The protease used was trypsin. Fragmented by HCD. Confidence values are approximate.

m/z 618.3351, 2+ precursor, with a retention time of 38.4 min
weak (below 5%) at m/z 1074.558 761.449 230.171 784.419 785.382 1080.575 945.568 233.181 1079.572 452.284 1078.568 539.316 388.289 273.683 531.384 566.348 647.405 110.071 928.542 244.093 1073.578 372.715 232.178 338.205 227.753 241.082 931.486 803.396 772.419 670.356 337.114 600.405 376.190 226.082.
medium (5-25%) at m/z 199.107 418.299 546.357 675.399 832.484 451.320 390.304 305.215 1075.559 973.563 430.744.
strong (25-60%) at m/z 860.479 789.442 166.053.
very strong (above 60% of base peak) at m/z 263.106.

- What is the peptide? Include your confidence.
  (+304.21)-IQENALPM(+15.99), probability 0.99

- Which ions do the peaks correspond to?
  - y2, 263.11
- b5, 860.48
- b4, 789.44
- y1, 166.05
- y2-64, 199.11
- b1, 418.30
- b2, 546.36
- b3, 675.40
- a5, 832.48
- a1, 390.30
- whole tag, 305.22
- b6, 973.56
- a4, 761.45
- a6, 945.57
- a3, 647.41
- internal EN, 244.09
- b4-17, 772.42
- y3, 376.19
- internal EN-18, 226.08

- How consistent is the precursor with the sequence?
  Referenced to the computed m/z of 618.3349, the error is +0.4 ppm.

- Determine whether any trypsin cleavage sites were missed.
  The peptide contains none.